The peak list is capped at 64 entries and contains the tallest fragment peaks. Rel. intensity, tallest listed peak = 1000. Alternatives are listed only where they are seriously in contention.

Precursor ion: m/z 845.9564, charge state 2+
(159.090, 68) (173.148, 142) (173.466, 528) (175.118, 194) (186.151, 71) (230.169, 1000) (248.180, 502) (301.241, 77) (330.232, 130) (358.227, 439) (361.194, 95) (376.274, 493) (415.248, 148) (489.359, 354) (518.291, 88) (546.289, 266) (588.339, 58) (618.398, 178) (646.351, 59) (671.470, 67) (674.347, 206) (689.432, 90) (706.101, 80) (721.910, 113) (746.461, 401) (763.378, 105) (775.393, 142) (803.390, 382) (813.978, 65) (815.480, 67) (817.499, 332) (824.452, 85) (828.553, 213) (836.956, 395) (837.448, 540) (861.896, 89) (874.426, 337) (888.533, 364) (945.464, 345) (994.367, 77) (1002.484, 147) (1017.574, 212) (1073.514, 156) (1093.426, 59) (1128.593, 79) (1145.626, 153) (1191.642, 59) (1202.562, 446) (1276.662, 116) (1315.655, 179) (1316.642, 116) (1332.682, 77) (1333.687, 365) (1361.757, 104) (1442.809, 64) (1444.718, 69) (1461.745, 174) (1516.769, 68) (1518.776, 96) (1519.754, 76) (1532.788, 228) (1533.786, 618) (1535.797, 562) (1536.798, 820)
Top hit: [TMT6plex]-QGMQEAAGAELK[TMT6plex], probable
Modifications: a TMT 6/10/11-plex tag on the N-terminus and a TMT 6/10/11-plex tag on K12
Chemical formula: C66[13C]8H125N17[15N]2O23S
Precursor mass error: -8.5 ppm
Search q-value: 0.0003
Source protein: Pre-mRNA-splicing factor SPF27 (CTHT_0052340, G0SDM8)
Residues: 175-186
Protein's organism: Chaetomium thermophilum
Ion assignments:
y1 +K[TMT6plex] 376.274
y2 +L 489.359
y3 +E 618.398
y4 +A 689.432
y5 +G 746.461
y6 +A 817.499
y7 +A 888.533
y8 +E 1017.574
y9 +Q 1145.626
y10 +M 1276.662
y11 +G 1333.687
b1 +[TMT6plex]-Q 358.227
b2 +G 415.248
b3 +M 546.289
b4 +Q 674.347
b5 +E 803.390
b6 +A 874.426
b7 +A 945.464
b8 +G 1002.484
b9 +A 1073.514
b10 +E 1202.562
b11 +L 1315.655
y9-NH3 1128.593
a1 330.232
a3 518.291
a4 646.351
a5 775.393
precursor-H2O++ 836.956
precursor-NH3++ 837.448
whole tag 230.169

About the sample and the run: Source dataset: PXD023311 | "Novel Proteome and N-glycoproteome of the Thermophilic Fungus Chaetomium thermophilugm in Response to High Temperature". In terms of species, the sample is from Thermochaetoides thermophila. Recorded for this sample: strain: CGMCC 3.17990; material: mycelium; medium: CCM medium; time: 3 days growth; temperature: 30, 50 and 55 °C mixed in one TMT set; fraction: 11. Proteins were cut into peptides with trypsin. Spectra from Q Exactive Plus, fragmentation method HCD.